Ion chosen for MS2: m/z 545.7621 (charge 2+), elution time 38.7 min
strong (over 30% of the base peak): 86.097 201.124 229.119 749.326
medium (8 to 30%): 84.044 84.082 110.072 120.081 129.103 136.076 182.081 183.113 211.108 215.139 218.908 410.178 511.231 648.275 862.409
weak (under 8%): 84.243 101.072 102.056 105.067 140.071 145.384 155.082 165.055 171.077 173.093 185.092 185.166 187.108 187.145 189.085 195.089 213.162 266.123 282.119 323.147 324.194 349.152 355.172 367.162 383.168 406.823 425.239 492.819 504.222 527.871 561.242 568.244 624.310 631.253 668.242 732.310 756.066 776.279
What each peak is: 182.081 = y1, 367.162 = y3, 504.222 = y4, 561.242 = y5, 648.275 = y6, 749.326 = y7, 862.409 = y8, 229.119 = b2, 349.152 = y3-18, 631.253 = y6-17, 211.108 = b2-18, 324.194 = b3-18, 425.239 = b4-18, 102.056 = a1, 201.124 = a2, 171.077 = internal TS-18, 185.166 = internal VI-28, 187.145 = internal IT-28, 189.085 = internal TS, 195.089 = internal GH, 213.162 = internal VI, 215.139 = internal IT, 266.123 = internal HQ, 282.119 = internal SGH, 323.147 = internal GHQ, 383.168 = internal TSGH, 410.178 = internal SGHQ, 84.044 = immonium E-18, 86.097 = immonium L/I, 101.072 = immonium Q, 110.072 = immonium H, 136.076 = immonium Y
Proposed peptides:
1) EVITSGHQGY: 0.99
Modifications: none
Calculated mass: 1089.5091 Da
Precursor error: +0.5 ppm
Share of listed intensity explained: 74%
Bonds covered: 7 of 9
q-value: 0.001
Precursor neutral mass: 1089.510 Da
Order not fixed by the main ion series: E1-V2, Q8-G9

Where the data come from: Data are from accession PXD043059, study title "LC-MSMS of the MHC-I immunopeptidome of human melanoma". The sample was taken from Homo sapiens. Sample conditions: extract: MHC class I immunoprecipitated peptides. Measurement was carried out with no protease digestion. Source instrument: orbitrap.